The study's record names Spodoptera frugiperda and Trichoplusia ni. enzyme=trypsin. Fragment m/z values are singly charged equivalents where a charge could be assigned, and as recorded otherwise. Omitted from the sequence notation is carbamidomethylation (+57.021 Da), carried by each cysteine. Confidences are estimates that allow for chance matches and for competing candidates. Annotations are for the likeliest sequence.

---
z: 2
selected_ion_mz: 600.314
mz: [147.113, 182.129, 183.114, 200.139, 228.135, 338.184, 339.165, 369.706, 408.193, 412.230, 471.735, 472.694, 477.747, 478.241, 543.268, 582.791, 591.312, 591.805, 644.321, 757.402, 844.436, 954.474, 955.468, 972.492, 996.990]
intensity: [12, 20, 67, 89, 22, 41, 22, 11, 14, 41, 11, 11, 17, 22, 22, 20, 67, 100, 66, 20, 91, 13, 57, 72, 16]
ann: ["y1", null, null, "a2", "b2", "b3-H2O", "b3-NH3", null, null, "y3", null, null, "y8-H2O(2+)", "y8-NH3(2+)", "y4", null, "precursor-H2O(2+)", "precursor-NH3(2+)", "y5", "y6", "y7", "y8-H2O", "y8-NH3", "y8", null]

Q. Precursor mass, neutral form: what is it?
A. A neutral mass of 1198.613 Da follows from (m/z − 1.00728) × 2.

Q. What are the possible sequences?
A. QVQSLTMHQK
Conf.: 99%